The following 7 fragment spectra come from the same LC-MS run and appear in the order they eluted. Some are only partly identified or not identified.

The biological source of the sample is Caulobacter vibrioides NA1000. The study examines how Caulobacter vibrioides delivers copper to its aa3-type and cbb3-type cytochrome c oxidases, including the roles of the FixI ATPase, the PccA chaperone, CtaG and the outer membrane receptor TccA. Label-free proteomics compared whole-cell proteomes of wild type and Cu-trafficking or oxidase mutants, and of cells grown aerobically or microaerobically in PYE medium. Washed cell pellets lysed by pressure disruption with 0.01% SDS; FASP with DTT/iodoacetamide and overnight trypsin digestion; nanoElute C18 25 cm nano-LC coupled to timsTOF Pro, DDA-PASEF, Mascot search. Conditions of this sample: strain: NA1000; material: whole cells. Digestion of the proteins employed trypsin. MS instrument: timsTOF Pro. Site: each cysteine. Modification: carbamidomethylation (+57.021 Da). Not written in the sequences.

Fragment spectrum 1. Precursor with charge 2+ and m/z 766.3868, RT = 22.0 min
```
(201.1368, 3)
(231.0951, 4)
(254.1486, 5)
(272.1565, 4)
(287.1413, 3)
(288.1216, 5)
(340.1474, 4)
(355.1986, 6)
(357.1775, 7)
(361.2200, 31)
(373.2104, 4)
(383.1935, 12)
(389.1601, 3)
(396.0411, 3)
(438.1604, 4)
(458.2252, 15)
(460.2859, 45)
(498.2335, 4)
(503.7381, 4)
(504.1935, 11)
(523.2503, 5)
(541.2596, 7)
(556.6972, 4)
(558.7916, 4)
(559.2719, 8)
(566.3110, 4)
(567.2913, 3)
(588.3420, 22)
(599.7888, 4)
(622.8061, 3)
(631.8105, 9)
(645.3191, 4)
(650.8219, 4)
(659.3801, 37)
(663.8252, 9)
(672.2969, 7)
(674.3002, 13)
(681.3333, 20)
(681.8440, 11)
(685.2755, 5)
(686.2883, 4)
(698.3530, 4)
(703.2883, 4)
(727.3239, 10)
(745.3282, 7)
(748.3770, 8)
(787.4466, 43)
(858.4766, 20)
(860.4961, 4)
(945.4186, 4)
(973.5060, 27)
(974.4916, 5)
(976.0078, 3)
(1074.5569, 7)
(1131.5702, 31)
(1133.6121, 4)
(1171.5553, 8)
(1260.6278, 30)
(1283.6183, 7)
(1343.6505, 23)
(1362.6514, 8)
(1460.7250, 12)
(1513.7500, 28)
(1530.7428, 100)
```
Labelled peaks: y(3) at 361.2200, y(4) at 460.2859, y(5) at 588.3420, y(6) at 659.3801, y(7) at 787.4466, y(8) at 858.4766, y(9) at 973.5060, y(10) at 1074.5569, y(11) at 1131.5702, y(12) at 1260.6278, y(13)^2 at 681.3333, y(14) at 1460.7250, b(3) at 272.1565, b(5) at 458.2252, b(6) at 559.2719, b(7) at 674.3002, b(8) at 745.3282, b(12) at 1171.5553, y(13)-18 at 1343.6505, b(3)-18 at 254.1486, b(4)-18 at 383.1935, b(6)-18 at 541.2596, b(8)-18 at 727.3239, int TE at 231.0951
Rank 1: AVTEGTDAQAQVSVR (prob. 99%)
Explained intensity: 58%; Organism: Caulobacter vibrioides

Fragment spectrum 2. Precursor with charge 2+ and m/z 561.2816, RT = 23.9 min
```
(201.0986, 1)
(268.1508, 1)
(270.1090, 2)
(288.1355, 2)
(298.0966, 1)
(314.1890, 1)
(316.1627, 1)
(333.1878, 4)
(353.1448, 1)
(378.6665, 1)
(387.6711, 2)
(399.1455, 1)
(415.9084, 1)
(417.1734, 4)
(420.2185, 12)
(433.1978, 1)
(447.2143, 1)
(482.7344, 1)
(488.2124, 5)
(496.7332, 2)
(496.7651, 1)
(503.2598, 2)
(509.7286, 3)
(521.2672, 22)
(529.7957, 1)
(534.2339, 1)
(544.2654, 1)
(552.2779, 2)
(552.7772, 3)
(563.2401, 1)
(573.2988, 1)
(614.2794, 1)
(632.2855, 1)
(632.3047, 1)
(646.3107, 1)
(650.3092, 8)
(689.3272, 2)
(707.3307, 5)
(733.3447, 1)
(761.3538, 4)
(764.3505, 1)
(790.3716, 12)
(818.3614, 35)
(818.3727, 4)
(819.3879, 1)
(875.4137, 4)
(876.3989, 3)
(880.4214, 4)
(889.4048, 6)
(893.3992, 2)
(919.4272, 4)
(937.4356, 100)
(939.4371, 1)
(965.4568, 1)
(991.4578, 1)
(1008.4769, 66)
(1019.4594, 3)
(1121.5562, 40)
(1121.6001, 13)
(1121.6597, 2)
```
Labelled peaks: y(3) at 333.1878, y(4) at 420.2185, y(5) at 521.2672, y(6) at 650.3092, y(7) at 707.3307, y(8) at 790.3716, y(9) at 937.4356, y(10) at 1008.4769, y(3)-17 at 316.1627, y(5)-18 at 503.2598, y(6)-18 at 632.3047, y(7)-18 at 689.3272, y(9)-18 at 919.4272, b(3)-18 at 314.1890, precursor-18^2 at 552.2779, precursor at 1121.5562, int T[Dehydrated]GE at 270.1090, int FT[Dehydrated]G at 288.1355, int FT[Dehydrated]GE at 417.1734
Rank 1: IAFT[Dehydrated]GETSTGR (prob. 90%)
Explained intensity: 70%; Organism: Caulobacter vibrioides

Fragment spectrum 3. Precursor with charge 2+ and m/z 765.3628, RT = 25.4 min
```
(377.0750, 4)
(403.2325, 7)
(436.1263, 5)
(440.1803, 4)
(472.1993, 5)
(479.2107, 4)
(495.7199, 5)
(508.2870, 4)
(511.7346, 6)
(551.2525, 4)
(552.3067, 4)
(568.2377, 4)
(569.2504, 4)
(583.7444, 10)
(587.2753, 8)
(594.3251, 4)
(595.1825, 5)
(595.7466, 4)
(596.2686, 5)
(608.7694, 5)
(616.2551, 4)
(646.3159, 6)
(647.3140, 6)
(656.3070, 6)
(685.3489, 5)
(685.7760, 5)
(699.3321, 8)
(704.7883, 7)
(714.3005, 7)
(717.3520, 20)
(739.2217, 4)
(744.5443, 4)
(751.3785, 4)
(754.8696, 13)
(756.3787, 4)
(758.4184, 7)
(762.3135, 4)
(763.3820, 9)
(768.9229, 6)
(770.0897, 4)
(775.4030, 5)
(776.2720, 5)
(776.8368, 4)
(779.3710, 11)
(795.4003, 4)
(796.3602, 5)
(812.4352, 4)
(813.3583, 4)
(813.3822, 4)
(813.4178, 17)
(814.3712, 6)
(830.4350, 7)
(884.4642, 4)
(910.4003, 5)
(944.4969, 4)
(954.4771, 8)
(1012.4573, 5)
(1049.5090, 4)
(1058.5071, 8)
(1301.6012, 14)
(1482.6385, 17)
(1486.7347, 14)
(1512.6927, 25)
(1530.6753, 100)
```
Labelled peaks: y(3) at 403.2325, y(5) at 646.3159, y(6) at 717.3520, y(7) at 830.4350, y(8) at 944.4969, y(9) at 1058.5071, y(10)^2 at 587.2753, y(11) at 1301.6012, b(4) at 472.1993, b(7) at 813.3822, b(9) at 1012.4573, y(6)-18 at 699.3321, y(7)-18 at 812.4352, y(7)-17 at 813.4178, b(5)-18 at 568.2377, b(7)-17 at 796.3602
Rank 1: LDQN[Deamidated]NNLAQDDLR (prob. 75%); else LDQ[Deamidated]NNNLAQDDLR (prob. 15%)
Organism: Caulobacter vibrioides

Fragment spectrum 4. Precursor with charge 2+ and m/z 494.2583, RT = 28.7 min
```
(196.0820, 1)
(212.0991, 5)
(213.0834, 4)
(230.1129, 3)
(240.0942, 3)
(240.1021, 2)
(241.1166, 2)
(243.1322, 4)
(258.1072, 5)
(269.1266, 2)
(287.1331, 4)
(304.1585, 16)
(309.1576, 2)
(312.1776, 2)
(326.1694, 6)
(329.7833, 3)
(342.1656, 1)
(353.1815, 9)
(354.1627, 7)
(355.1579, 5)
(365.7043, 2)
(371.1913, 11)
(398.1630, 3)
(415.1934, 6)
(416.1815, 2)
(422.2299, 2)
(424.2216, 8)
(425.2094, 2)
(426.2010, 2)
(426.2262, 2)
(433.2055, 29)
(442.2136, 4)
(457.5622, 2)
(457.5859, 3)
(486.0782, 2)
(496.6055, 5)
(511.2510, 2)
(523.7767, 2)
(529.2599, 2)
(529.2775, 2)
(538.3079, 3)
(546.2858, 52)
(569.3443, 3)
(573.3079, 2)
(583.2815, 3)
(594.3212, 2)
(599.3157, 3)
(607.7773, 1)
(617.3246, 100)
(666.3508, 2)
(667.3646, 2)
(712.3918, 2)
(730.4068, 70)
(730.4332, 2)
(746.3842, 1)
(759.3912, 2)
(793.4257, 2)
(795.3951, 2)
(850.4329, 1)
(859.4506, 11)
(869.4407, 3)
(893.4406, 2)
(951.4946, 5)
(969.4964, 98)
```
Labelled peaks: y(2) at 304.1585, y(3) at 433.2055, y(4) at 546.2858, y(5) at 617.3246, y(6) at 730.4068, y(6)^2 at 365.7043, y(7) at 859.4506, b(2) at 258.1072, b(3) at 371.1913, y(2)-17 at 287.1331, y(3)-18 at 415.1934, y(3)-17 at 416.1815, y(4)-17 at 529.2599, y(5)-18 at 599.3157, y(6)-18 at 712.3918, b(2)-18 at 240.0942, b(3)-18 at 353.1815, b(3)-17 at 354.1627, b(4)-18 at 424.2216, b(6)-18 at 666.3508, b(7)-18 at 795.3951, a(2) at 230.1129, int EL at 243.1322
Rank 1: QELALEER (prob. 99%)
Explained intensity: 64%; Organism: Caulobacter vibrioides

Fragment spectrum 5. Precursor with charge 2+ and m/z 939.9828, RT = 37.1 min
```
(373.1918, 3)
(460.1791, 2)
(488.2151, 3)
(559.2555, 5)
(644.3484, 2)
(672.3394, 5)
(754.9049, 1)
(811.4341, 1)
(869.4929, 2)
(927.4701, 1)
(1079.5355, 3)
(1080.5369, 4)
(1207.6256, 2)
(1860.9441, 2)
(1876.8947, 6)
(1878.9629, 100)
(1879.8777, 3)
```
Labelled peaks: y(9) at 1079.5355, y(10) at 1207.6256, b(3) at 373.1918, b(4) at 488.2151, b(5) at 559.2555, b(6) at 672.3394, a(6) at 644.3484, precursor at 1878.9629
Rank 1: CVIDAIKPTLTYEEAR (prob. 90%)
Explained intensity: 84%; Organism: Caulobacter vibrioides

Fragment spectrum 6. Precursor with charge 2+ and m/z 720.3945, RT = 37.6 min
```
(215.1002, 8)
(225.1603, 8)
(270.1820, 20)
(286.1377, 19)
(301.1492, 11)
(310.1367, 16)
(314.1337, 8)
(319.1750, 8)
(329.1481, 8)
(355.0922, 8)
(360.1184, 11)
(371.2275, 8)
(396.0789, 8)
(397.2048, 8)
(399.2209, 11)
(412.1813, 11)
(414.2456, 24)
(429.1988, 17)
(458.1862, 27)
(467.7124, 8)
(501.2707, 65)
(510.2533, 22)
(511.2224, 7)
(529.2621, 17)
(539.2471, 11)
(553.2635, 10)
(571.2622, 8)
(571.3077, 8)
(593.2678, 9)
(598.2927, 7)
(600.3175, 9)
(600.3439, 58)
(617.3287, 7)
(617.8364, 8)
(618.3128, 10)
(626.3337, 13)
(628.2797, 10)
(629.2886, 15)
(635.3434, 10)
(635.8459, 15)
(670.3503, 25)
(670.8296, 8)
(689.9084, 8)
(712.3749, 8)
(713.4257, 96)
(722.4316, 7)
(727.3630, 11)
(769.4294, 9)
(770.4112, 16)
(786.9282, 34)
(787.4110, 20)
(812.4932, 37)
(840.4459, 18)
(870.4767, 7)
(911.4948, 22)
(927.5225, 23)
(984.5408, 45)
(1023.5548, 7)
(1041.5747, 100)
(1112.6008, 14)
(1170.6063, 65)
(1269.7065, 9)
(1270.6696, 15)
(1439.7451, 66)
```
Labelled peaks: y(4) at 414.2456, y(5) at 501.2707, y(6) at 600.3439, y(7) at 713.4257, y(8) at 812.4932, y(9) at 927.5225, y(10) at 984.5408, y(11) at 1041.5747, y(12) at 1170.6063, y(13)^2 at 635.3434, b(3) at 270.1820, b(4) at 399.2209, b(8) at 727.3630, b(9) at 840.4459, y(11)-18 at 1023.5548, y(13)-18^2 at 626.3337, a(4) at 371.2275, int DV at 215.1002, int VEG at 286.1377, y(13)^2 13C at 635.8459
Rank 1: AVVEGGDVLVSLGS[Dehydrated]R (prob. 65%); else AVVEGGDVLVS[Dehydrated]LGSR (prob. 15%); else anything else (prob. 20%)

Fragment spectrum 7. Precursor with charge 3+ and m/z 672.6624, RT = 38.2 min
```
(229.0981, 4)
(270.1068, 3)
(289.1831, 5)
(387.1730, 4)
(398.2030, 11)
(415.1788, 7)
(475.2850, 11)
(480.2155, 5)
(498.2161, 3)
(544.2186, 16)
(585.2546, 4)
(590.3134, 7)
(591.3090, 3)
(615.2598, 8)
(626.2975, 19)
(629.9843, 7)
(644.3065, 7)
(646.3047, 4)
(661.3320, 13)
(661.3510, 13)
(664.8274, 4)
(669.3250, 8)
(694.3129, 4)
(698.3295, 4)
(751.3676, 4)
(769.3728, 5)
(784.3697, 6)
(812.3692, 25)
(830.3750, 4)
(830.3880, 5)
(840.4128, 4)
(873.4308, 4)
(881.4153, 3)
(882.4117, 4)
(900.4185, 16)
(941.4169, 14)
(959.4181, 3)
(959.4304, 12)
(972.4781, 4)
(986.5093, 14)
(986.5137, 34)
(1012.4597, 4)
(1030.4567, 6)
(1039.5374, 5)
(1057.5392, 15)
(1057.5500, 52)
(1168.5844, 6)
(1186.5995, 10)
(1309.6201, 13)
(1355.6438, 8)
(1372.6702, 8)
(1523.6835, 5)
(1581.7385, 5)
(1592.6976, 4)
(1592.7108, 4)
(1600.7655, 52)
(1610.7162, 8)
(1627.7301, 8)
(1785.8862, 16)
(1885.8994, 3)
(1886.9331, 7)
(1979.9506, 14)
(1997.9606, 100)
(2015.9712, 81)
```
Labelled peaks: y(3) at 289.1831, y(5) at 475.2850, y(6) at 590.3134, y(7) at 661.3510, y(9) at 873.4308, y(10) at 986.5137, y(11) at 1057.5500, y(12) at 1186.5995, y(13) at 1372.6702, y(15) at 1600.7655, y(17) at 1785.8862, y(18) at 1886.9331, b(6) at 644.3065, b(7) at 830.3880, b(8) at 959.4304, b(8)^2 at 480.2155, b(9) at 1030.4567, b(12) at 1355.6438, y(11)-18 at 1039.5374, y(12)-18 at 1168.5844, b(3)-18 at 270.1068, b(4)-18 at 398.2030, b(6)-18 at 626.2975, b(7)-18 at 812.3692, b(8)-18 at 941.4169, b(9)-18 at 1012.4597, b(14)-18 at 1523.6835, b(15)-18 at 1610.7162, precursor at 2015.9712, int PM at 229.0981, int PMW at 415.1788, int PMWE at 544.2186, int PMWEA at 615.2598
Rank 1: ETGKPMWEALT[Dehydrated]EADSVAAK (prob. 60%); else ETGKPMWEALTE[Dehydrated]ADSVAAK (prob. 25%)
Organism: Caulobacter vibrioides